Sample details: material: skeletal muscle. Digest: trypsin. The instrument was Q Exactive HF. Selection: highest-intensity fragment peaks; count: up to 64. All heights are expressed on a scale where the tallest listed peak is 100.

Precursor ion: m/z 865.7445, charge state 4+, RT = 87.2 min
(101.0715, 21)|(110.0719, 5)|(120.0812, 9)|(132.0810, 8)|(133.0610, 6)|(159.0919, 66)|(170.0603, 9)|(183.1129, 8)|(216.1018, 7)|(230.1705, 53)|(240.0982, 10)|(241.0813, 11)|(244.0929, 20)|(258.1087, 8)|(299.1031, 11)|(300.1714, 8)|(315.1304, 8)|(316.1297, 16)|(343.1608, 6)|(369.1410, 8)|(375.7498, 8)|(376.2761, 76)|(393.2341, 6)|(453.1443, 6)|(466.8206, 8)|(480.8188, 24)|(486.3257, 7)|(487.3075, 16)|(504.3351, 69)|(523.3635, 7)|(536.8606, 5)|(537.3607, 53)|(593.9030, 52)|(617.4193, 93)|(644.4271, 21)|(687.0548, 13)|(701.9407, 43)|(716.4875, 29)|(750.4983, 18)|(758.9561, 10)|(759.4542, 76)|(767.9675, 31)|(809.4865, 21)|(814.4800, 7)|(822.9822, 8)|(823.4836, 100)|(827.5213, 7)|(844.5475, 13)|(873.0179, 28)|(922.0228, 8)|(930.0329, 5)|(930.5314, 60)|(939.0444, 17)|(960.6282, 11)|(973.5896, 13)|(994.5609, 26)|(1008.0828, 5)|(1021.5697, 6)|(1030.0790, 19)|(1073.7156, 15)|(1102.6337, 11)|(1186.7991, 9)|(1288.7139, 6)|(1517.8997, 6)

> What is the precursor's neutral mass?
Result 3458.949 Da; calc: (m/z − 1.00728) × 4.

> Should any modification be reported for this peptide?
Reportable modification: yes; a TMT 6/10/11-plex tag on the N-terminus, a TMT 6/10/11-plex tag on K2 and a TMT 6/10/11-plex tag on K23.

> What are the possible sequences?
* [TMT6plex]-YK[TMT6plex]PIILTDDQVDQALWEEQVLQK[TMT6plex], high, 99%

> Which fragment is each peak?
101.0715 is Imm-Q, 159.0919 is Imm-W, 230.1705 is whole tag, 240.0982 is int EQ-H2O, 244.0929 is int DQ, 258.1087 is int EQ, 300.1714 is int LW, 315.1304 is int DQA, 316.1297 is int WE, 343.1608 is int DQV, 375.7498 is b2++, 376.2761 is y1+, 393.2341 is b1+, 480.8188 is b4++, 486.3257 is y2-H2O+, 487.3075 is y2-NH3+, 504.3351 is y2+, 537.3607 is b5++, 593.9030 is b6++, 617.4193 is y3+, 644.4271 is b7++, 701.9407 is b8++, 716.4875 is y4+, 750.4983 is b2+, 759.4542 is b9++, 814.4800 is b10-H2O++, 823.4836 is b10++, 827.5213 is y5-NH3+, 844.5475 is y5+, 873.0179 is b11++, 922.0228 is b12-NH3++, 930.5314 is b12++, 960.6282 is b4+, 973.5896 is y6+, 994.5609 is b13++, 1021.5697 is b14-NH3++, 1030.0790 is b14++, 1073.7156 is b5+, 1102.6337 is y7+, 1186.7991 is b6+, 1288.7139 is y8+, 1517.8997 is b9+

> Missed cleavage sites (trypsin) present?
It has none.

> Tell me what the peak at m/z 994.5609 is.
It is b13++ at m/z 994.5609: the first 13 residues (YKPIILTDDQVDQ), charge 2+.